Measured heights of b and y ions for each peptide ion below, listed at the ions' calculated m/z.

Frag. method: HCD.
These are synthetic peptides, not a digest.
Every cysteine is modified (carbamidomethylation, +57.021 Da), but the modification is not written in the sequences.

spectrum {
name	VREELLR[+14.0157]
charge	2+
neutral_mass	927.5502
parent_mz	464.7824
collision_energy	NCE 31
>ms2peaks
189.135  999 "y1"
256.177  140 "b2"
302.219  100 "y2"
385.219  70 "b3"
415.248  170 "y6^2+"
415.303  250 "y3"
514.262  360 "b4"
544.345  250 "y4"
627.346  559 "b5"
673.388  949 "y5"
740.430  749 "b6"
}

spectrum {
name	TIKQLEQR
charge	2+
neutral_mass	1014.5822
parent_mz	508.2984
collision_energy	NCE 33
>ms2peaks
175.119  440 "y1"
215.139  270 "b2"
303.178  220 "y2"
337.185  40 "y5^2+"
401.233  669 "y6^2+"
432.220  120 "y3"
471.293  60 "b4"
545.304  400 "y4"
673.363  899 "y5"
801.458  999 "y6"
}

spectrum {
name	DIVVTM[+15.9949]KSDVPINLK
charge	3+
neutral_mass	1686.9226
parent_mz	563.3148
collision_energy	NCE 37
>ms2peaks
147.113  258 "y1"
229.118  806 "b2"
260.197  226 "y2"
292.692  129 "y5^2+"
328.187  193 "b3"
374.240  354 "y3"
487.324  97 "y4"
507.303  129 "y9^2+"
580.821  97 "y10^2+"
584.377  999 "y5"
631.345  226 "y11^2+"
680.879  97 "y12^2+"
683.445  226 "y6"
730.413  64 "y13^2+"
798.472  161 "y7"
885.504  451 "y8"
1005.492  64 "b9"
1013.599  258 "y9"
1160.634  32 "y10"
}

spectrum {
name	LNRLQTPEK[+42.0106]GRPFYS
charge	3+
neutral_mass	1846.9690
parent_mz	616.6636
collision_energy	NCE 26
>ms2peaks
106.050  120 "y1"
228.134  20 "b2"
269.113  110 "y2"
313.193  70 "b5^2+"
363.716  160 "b6^2+"
384.235  40 "b3"
412.243  40 "b7^2+"
448.735  30 "y7^2+"
476.764  60 "b8^2+"
497.319  50 "b4"
513.234  60 "y4"
561.783  999 "y9^2+"
612.306  160 "y10^2+"
625.378  230 "b5"
668.378  270 "b11^2+"
726.426  450 "b6"
790.439  789 "b13^2+"
810.928  80 "y13^2+"
867.950  140 "y14^2+"
871.970  500 "b14^2+"
896.462  260 "y7"
952.521  50 "b8"
1025.505  140 "y8"
1122.558  400 "y9"
1223.605  60 "y10"
}

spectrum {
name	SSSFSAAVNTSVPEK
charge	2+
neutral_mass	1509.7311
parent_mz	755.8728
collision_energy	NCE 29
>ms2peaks
147.113  60 "y1"
175.071  50 "b2"
262.103  60 "b3"
276.155  40 "y2"
373.208  999 "y3"
409.172  20 "b4"
472.277  90 "y4"
496.204  30 "b5"
559.309  60 "y5"
567.241  20 "b6"
625.325  20 "y12^2+"
638.278  50 "b7"
660.356  80 "y6"
712.357  40 "y14^2+"
737.346  40 "b8"
774.399  280 "y7"
873.468  320 "y8"
944.505  400 "y9"
1015.542  300 "y10"
1102.574  450 "y11"
1249.642  70 "y12"
1336.674  30 "y13"
}

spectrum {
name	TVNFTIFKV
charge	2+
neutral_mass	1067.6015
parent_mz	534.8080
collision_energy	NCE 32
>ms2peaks
118.086  130 "y1"
201.123  569 "b2"
246.181  380 "y2"
315.166  180 "b3"
393.250  390 "y3"
462.235  40 "b4"
506.334  110 "y4"
607.381  230 "y5"
754.450  140 "y6"
868.493  999 "y7"
951.530  60 "b8"
967.561  40 "y8"
}

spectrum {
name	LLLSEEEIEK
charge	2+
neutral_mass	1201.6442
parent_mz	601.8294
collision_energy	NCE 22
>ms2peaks
147.113  30 "y1"
227.175  939 "b2"
276.155  30 "y2"
340.259  170 "b3"
389.239  20 "y3"
427.292  40 "b4"
488.745  270 "y8^2+"
518.282  20 "y4"
545.287  60 "y9^2+"
556.334  20 "b5"
647.325  60 "y5"
776.367  110 "y6"
814.419  10 "b7"
863.399  529 "y7"
976.483  999 "y8"
1056.546  20 "b9"
1089.567  70 "y9"
}